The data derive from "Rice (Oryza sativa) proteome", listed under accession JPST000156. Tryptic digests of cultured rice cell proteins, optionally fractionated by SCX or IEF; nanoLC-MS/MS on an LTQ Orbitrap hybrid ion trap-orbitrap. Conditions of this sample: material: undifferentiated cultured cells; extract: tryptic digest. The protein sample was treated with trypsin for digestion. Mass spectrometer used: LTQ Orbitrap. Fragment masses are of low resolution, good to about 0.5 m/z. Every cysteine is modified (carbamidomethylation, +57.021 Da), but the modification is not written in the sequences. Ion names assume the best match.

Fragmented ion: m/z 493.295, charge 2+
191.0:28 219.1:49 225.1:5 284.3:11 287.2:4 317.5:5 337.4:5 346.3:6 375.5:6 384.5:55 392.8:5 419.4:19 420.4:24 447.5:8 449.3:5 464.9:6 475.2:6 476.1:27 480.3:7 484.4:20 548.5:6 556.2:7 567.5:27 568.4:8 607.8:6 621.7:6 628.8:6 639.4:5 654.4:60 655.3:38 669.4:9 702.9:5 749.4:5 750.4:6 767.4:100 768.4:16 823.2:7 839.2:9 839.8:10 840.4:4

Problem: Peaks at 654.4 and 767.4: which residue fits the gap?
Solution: The two peaks differ by 113.0; this matches leucine or isoleucine (L/I), residue mass 113.1.

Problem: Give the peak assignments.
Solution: 191.0 a2, 219.1 b2, 284.3 y5^2+, 384.5 y7^2+, 419.4 b4 or y8^2+, 484.4 precursor-H2O^2+, 556.2 b5, 567.5 y5, 568.4 y5 iso1, 654.4 y6, 669.4 b6, 749.4 y7-H2O, 750.4 y7-NH3, 767.4 y7, 768.4 y7 iso1

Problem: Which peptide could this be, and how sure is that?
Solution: FALSHLGLK
ID confidence: 99%

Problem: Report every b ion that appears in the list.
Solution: b2, b5 and b6.

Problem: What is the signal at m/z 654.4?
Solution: That's y6 at m/z 654.4, in other words the last 6 residues (SHLGLK), charge 1+.

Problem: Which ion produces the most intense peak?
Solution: Ion y7 is the peak at m/z 767.4: the last 7 residues (LSHLGLK), charge 1+.